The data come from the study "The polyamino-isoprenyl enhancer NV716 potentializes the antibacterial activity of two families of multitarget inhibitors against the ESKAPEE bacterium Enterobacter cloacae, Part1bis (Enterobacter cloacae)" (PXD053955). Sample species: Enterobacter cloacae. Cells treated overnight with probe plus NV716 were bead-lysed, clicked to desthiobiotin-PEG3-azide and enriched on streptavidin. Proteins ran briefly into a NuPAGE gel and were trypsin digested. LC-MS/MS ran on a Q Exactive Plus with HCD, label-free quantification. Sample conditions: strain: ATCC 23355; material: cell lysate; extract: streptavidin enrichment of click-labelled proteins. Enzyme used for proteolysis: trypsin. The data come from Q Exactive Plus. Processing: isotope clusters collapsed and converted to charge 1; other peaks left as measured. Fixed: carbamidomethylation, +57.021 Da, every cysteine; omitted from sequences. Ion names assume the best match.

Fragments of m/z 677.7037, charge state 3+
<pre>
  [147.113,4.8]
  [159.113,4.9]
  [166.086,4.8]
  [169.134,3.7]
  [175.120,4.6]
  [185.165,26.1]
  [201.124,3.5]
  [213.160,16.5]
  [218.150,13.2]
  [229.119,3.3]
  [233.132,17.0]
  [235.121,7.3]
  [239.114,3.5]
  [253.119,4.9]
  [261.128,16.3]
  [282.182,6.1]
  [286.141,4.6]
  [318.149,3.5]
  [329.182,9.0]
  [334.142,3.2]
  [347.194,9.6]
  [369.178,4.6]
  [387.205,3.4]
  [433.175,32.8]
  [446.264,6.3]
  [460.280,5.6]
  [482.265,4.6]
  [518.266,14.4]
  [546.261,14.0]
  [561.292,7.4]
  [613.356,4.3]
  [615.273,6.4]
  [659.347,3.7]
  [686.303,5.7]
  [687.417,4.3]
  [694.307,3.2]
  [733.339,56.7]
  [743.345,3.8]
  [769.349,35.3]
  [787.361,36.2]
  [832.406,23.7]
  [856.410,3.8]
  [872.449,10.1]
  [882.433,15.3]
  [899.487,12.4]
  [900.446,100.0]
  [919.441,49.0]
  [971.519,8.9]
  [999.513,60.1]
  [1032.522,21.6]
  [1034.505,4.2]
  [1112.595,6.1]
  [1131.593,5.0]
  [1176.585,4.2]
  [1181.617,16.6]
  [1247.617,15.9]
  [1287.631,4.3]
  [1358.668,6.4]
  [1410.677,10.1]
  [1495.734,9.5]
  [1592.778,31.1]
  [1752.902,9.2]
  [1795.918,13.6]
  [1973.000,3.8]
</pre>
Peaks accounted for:
| m/z | ion |
|---|---|
| 147.113 | y1 |
| 185.165 | a2 |
| 201.124 | y2-NH3 |
| 213.160 | b2 |
| 218.150 | y2 |
| 329.182 | y3-H2O |
| 347.194 | y3 |
| 460.280 | y4 |
| 613.356 | y6-NH3 |
| 899.487 | y9 |
| 1287.631 | y12 |
| 1358.668 | y13 |
| 1495.734 | y14 |
| 1592.778 | y15 |
Candidates, best first:
#1 IVILPHADLCPDGAVLEAK | 99%
Mods: only the fixed ones
Chemical formula: C91H151N23O27S
Mass error: +1.1 ppm
Protein match: 2Fe-2S ferredoxin (fdx, A0A7H8UEG1)
Position in protein: 4-22